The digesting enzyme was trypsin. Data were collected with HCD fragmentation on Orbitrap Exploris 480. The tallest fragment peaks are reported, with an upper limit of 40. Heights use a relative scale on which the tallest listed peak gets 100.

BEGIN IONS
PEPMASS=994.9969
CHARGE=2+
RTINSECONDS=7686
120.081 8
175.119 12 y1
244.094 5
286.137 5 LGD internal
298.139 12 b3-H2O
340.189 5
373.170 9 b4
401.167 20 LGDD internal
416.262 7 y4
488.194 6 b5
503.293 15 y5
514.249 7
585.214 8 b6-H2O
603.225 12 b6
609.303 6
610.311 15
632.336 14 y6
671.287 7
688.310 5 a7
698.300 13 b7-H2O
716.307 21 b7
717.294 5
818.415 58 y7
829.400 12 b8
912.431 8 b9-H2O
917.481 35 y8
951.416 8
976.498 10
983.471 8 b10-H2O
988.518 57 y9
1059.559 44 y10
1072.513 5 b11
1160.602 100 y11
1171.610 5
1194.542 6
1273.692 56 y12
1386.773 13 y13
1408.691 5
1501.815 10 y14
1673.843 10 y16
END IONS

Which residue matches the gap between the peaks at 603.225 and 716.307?
Observed difference: 113.082. Matching residue: leucine or isoleucine (L/I). Residue mass: 113.084.

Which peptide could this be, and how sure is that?
DSLGDDLLTAAVWESGAIR
Confidence: high
Other candidates: n/a

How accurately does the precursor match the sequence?
The m/z should be 994.9998 in theory, so the error is -2.9 ppm.

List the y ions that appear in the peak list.
y1, y4, y5, y6, y7, y8, y9, y10, y11, y12, y13, y14 and y16.